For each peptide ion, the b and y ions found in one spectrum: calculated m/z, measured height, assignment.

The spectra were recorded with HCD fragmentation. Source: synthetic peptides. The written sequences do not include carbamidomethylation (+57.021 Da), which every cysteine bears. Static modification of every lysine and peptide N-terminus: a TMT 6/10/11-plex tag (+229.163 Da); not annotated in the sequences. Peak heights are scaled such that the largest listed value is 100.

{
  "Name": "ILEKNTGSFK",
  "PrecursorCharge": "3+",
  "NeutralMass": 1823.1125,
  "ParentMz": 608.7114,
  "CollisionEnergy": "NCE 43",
  "peaks": [[343.254, 100, "b_1"], [376.276, 51, "y_1"], [456.338, 47, "b_2"], [471.823, 13, "b_4++"], [523.344, 25, "y_2"], [528.845, 14, "b_5++"], [579.368, 9, "b_6++"], [585.381, 44, "b_3"], [607.879, 7, "b_7++"], [610.376, 20, "y_3"], [620.377, 21, "y_7++"], [651.395, 10, "b_8++"], [667.398, 39, "y_4"], [684.898, 15, "y_8++"], [724.929, 4, "b_9++"], [741.440, 26, "y_9++"], [768.445, 27, "y_5"], [882.488, 23, "y_6"]]
}

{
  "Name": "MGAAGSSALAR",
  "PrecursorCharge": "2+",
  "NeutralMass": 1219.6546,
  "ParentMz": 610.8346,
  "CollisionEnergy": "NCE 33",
  "peaks": [[175.119, 100, "y_1"], [361.211, 50, "b_1"], [489.269, 25, "b_3"], [860.458, 75, "y_10"], [862.429, 50, "b_8"], [975.513, 25, "b_9"]]
}

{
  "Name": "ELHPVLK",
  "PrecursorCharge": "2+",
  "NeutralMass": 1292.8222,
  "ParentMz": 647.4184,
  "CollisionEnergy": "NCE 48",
  "peaks": [[359.213, 100, "b_1"], [376.276, 29, "y_1"], [472.297, 48, "b_2"], [489.360, 27, "y_2"], [588.428, 7, "y_3"], [609.356, 16, "b_3"], [685.481, 32, "y_4"], [706.409, 2, "b_4"], [805.477, 2, "b_5"], [822.540, 1, "y_5"]]
}

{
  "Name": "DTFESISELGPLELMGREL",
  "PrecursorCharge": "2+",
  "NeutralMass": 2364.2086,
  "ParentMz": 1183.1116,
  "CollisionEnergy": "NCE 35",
  "peaks": [[261.145, 2, "y_2"], [345.197, 100, "b_1"], [417.246, 8, "y_3"], [446.245, 49, "b_2"], [474.267, 27, "y_4"], [593.313, 43, "b_3"], [605.308, 25, "y_5"], [718.392, 47, "y_6"], [722.356, 88, "b_4"], [809.388, 73, "b_5"], [847.434, 12, "y_7"], [922.472, 46, "b_6"], [960.518, 3, "y_8"], [1009.504, 25, "b_7"], [1053.043, 16, "b_17++"], [1057.571, 26, "y_9"], [1114.593, 65, "y_10"], [1117.564, 19, "b_18++"], [1138.547, 53, "b_8"], [1227.677, 38, "y_11"], [1251.631, 38, "b_9"], [1308.652, 27, "b_10"], [1356.719, 12, "y_12"], [1405.705, 1, "b_11"], [1443.751, 43, "y_13"], [1518.789, 3, "b_12"], [1556.835, 11, "y_14"], [1643.867, 26, "y_15"], [1647.832, 6, "b_13"], [1760.916, 3, "b_14"], [1772.910, 10, "y_16"], [1919.978, 5, "y_17"]]
}

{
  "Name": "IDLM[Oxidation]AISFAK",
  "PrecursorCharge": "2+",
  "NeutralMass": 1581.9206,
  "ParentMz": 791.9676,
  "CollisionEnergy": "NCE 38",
  "peaks": [[343.254, 33, "b_1"], [376.276, 44, "y_1"], [447.313, 30, "y_2"], [458.281, 100, "b_2"], [571.365, 29, "b_3"], [594.381, 26, "y_3"], [681.413, 64, "y_4"], [718.401, 13, "b_4"], [789.438, 10, "b_5"], [794.497, 24, "y_5"], [865.534, 26, "y_6"], [902.522, 7, "b_6"], [989.554, 4, "b_7"], [1207.659, 3, "b_9"], [1240.681, 5, "y_9"]]
}

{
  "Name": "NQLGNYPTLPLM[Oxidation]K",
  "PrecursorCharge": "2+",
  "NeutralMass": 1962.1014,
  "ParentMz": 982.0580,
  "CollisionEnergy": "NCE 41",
  "peaks": [[344.213, 75, "b_1"], [376.276, 46, "y_1"], [472.272, 100, "b_2"], [523.311, 4, "y_2"], [585.356, 42, "b_3"], [636.395, 1, "y_3"], [642.377, 31, "b_4"], [733.448, 10, "y_4"], [756.420, 97, "b_5"], [919.484, 43, "b_6"], [1016.536, 3, "b_7"], [1117.584, 11, "b_8"], [1230.668, 5, "b_9"]]
}

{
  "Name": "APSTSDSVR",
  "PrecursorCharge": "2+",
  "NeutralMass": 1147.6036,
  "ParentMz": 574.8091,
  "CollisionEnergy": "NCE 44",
  "peaks": [[175.119, 70, "y_1"], [274.187, 8, "y_2"], [301.207, 69, "b_1"], [361.219, 100, "y_3"], [398.260, 3, "b_2"], [424.709, 1, "y_8++"], [476.246, 4, "y_4"], [485.292, 10, "b_3"], [563.278, 5, "y_5"], [586.340, 12, "b_4"], [664.326, 6, "y_6"], [673.372, 7, "b_5"], [751.358, 9, "y_7"], [788.399, 44, "b_6"], [848.411, 53, "y_8"], [875.431, 17, "b_7"]]
}

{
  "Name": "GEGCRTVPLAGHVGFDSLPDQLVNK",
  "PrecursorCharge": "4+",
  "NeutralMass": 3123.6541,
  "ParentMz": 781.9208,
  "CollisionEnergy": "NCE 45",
  "peaks": [[287.192, 3, "b_1"], [376.276, 31, "y_1"], [395.197, 4, "b_5++"], [416.234, 4, "b_2"], [445.721, 4, "b_6++"], [488.924, 9, "b_12+++"], [490.319, 41, "y_2"], [495.255, 11, "b_7++"], [521.947, 2, "b_13+++"], [540.954, 4, "b_14+++"], [543.782, 5, "b_8++"], [589.387, 30, "y_3"], [600.324, 15, "b_9++"], [628.319, 5, "b_16+++"], [633.286, 2, "b_4"], [635.842, 25, "b_10++"], [664.353, 100, "b_11++"], [702.471, 10, "y_4"], [732.883, 29, "b_12++"], [782.417, 12, "b_13++"], [789.388, 3, "b_5"], [810.928, 6, "b_14++"], [830.530, 5, "y_5"], [884.462, 2, "b_15++"], [941.975, 8, "b_16++"], [985.491, 2, "b_17++"], [989.504, 5, "b_7"], [1042.609, 9, "y_7"], [1199.640, 2, "b_9"], [1270.677, 3, "b_10"], [1327.699, 10, "b_11"]]
}